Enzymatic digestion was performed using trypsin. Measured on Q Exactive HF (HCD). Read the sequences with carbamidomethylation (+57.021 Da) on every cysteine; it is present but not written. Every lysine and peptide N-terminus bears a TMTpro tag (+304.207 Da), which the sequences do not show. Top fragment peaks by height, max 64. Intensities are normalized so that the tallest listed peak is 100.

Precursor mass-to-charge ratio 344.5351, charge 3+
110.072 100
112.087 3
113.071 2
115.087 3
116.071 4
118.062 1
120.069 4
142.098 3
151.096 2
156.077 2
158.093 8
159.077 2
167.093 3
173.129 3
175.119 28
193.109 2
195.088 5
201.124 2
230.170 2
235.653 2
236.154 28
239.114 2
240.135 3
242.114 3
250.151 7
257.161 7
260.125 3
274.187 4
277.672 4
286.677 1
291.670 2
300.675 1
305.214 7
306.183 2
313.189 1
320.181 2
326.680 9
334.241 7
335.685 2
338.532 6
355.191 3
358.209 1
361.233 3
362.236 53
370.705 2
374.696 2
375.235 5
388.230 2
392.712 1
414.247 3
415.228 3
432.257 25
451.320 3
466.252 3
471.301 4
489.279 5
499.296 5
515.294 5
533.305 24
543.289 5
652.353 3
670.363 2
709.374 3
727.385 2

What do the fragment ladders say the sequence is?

The precursor is at m/z 344.5351, its charge is 3+, and its neutral mass is 1030.583 Da.

For the y series, read from the C-terminus and start from water plus a proton (19.018):
y1 175.119: +156.101 = R
y2 274.187: +99.068 = V
y3 375.235: +101.048 = T
y4 432.257: +57.022 = G
y5 533.305: +101.048 = T
y6 670.363: +137.058 = H
Mass difference, last y ion to MH+: 361.23 = G with the terminal +304.21

Start at 1.007 (a proton) and follow the b series from the N-terminus:
b1 362.236: +361.229 = G with the terminal +304.21
b2 499.296: +137.060 = H

So the match is GHTGTVR, and its mass works out to 1030.584 Da.

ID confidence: 99%
Marked peaks: [(110.072, "imm H"), (112.087, "imm R-NH3"), (158.093, "y1-NH3"), (159.077, "int TG"), (173.129, "int TV-CO"), (175.119, "y1"), (201.124, "int TV"), (239.114, "int HT"), (242.114, "int TGT-H2O"), (250.151, "b2++"), (257.161, "y2-NH3"), (260.125, "int TGT"), (274.187, "y2"), (291.670, "b3-H2O++"), (300.675, "b3++"), (305.214, "whole tag"), (320.181, "b4-H2O++"), (326.680, "y6-H2O++"), (334.241, "a1"), (335.685, "y6++"), (338.532, "precursor-H2O+++"), (358.209, "y3-NH3"), (362.236, "b1"), (370.705, "b5-H2O++"), (375.235, "y3"), (414.247, "y4-H2O"), (415.228, "y4-NH3"), (432.257, "y4"), (471.301, "a2"), (499.296, "b2"), (515.294, "y5-H2O"), (533.305, "y5"), (652.353, "y6-H2O"), (670.363, "y6")]